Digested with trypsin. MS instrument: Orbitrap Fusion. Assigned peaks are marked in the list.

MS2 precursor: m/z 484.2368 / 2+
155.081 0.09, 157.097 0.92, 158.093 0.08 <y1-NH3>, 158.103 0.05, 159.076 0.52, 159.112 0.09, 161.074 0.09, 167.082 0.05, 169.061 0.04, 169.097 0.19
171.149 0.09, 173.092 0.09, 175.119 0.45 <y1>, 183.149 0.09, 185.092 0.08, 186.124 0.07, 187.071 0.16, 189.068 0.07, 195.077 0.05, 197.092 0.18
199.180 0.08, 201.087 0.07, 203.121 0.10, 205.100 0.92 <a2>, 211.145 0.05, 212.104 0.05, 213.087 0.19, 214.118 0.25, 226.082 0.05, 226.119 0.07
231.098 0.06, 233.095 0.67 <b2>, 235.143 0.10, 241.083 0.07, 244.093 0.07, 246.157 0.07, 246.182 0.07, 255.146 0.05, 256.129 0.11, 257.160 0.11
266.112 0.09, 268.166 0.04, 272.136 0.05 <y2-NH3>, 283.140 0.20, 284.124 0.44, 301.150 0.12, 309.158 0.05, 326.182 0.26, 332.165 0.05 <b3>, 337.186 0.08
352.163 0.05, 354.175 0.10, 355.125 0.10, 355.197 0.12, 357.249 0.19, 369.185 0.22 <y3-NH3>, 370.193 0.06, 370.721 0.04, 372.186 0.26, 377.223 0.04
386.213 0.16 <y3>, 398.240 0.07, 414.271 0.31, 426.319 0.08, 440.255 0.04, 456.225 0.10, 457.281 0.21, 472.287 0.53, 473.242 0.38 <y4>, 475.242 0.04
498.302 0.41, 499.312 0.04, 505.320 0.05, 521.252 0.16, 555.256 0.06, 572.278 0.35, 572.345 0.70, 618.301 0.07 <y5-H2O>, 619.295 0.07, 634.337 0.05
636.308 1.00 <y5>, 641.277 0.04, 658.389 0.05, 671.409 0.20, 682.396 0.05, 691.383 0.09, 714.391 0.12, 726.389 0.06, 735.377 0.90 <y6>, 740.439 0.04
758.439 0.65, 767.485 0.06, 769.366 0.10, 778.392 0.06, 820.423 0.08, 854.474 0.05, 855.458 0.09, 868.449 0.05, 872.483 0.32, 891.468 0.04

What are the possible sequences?
TMVYSPNR
Estimated confidence: firm, 99%

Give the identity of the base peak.
Peak m/z 636.308 -> y5: the last 5 residues (YSPNR), charge 1+.

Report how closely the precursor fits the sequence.
That is an error of -0.3 ppm, since the calculated m/z is 484.2369.